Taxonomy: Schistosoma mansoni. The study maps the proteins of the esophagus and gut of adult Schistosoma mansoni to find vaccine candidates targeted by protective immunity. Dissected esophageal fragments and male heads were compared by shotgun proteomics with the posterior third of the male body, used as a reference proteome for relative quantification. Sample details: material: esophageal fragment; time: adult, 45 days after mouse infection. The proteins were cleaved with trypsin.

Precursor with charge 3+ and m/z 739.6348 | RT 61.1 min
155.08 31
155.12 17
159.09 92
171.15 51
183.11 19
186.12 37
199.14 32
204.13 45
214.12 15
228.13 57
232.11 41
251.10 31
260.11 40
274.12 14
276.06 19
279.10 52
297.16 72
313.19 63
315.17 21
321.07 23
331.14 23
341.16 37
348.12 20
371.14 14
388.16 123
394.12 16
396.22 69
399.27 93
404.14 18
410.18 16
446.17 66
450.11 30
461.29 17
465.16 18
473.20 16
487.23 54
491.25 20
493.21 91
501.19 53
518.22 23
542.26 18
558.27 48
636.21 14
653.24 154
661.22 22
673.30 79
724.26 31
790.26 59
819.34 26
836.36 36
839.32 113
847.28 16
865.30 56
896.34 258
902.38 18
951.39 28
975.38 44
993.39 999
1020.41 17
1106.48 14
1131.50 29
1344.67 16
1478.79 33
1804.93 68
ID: NLC[+57.0215]VADYDC[+57.0215]LPGWC[+57.0215]C[+57.0215]EGK (secure)
Elemental formula: C92H137N25O31S4
Precursor mass error: +1.4 ppm
Protein match: Secretory peptide (G4VEZ6)
Position in protein: 81-98
Precursor neutral mass: 2215.883 Da
Peak identities:
155.08 31 internal PG
155.12 17 unassigned
159.09 92 Imm-W
171.15 51 unassigned
183.11 19 unassigned
186.12 37 y2-H2O
199.14 32 unassigned
204.13 45 y2
214.12 15 unassigned
228.13 57 b2
232.11 41 internal C[+57.0215]V-CO
251.10 31 internal DY-CO
260.11 40 internal C[+57.0215]V
274.12 14 internal LC[+57.0215]
276.06 19 internal DC[+57.0215]
279.10 52 internal DY
297.16 72 unassigned
313.19 63 unassigned
315.17 21 y3-H2O
321.07 23 internal C[+57.0215]C[+57.0215]
331.14 23 internal C[+57.0215]VA
341.16 37 internal PGW
348.12 20 unassigned
371.14 14 b3-NH3
388.16 123 b3
394.12 16 internal DYD
396.22 69 unassigned
399.27 93 unassigned
404.14 18 internal GWC[+57.0215]
410.18 16 unassigned
446.17 66 internal C[+57.0215]VAD
450.11 30 internal C[+57.0215]C[+57.0215]E
461.29 17 unassigned
465.16 18 internal ADYD
473.20 16 unassigned
487.23 54 b4
491.25 20 unassigned
493.21 91 y4
501.19 53 internal PGWC[+57.0215]
518.22 23 unassigned
542.26 18 unassigned
558.27 48 b5
636.21 14 y5-NH3
653.24 154 y5
661.22 22 internal PGWC[+57.0215]C[+57.0215]
673.30 79 b6
724.26 31 unassigned
790.26 59 internal PGWC[+57.0215]C[+57.0215]E
819.34 26 b7-NH3
836.36 36 b7
839.32 113 y6
847.28 16 unassigned
865.30 56 unassigned
896.34 258 y7
902.38 18 unassigned
951.39 28 b8
975.38 44 y8-H2O
993.39 999 y8
1020.41 17 unassigned
1106.48 14 y9
1131.50 29 unassigned
1344.67 16 unassigned
1478.79 33 unassigned
1804.93 68 unassigned